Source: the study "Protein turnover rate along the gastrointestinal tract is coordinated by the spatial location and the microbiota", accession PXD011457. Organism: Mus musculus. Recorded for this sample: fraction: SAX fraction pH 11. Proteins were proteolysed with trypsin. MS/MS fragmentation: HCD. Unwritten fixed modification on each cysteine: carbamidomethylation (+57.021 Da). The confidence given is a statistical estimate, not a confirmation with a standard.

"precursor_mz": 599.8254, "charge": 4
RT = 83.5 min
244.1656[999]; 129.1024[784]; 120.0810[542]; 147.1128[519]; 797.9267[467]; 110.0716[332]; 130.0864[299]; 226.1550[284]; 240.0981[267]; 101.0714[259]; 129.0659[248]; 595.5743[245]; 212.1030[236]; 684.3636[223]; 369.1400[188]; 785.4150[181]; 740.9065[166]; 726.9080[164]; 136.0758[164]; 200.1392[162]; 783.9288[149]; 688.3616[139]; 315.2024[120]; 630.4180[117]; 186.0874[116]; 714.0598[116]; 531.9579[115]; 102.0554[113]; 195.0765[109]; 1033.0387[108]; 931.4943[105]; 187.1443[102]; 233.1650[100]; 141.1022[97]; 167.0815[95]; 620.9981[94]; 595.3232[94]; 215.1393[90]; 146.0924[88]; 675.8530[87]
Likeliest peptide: QQELFRQAIRNINPSTANAPK (0.90)
Modified residues: none
Elemental formula: C103H170N34O32
Bonds covered: 6 of 20
Source protein: Transcriptional coactivator YAP1 (Yap1, P46938)
Observed mass: 2395.272 Da
Explained peaks: 101.0714 (a1), 102.0554 (Imm-E), 120.0810 (Imm-F), 129.1024 (y1-18), 130.0864 (y1-17), 147.1128 (y1), 186.0874 (int. AN), 212.1030 (int. NP), 226.1550 (y2-18), 240.0981 (b2-17), 244.1656 (y2), 315.2024 (y3), 369.1400 (b3-17), 595.3232 (parent-18^4), 595.5743 (parent-17^4), 684.3636 (b11-17^2), 688.3616 (y7), 714.0598 (y19^3), 740.9065 (b12-17^2), 785.4150 (y8), 1033.0387 (b18-17^2)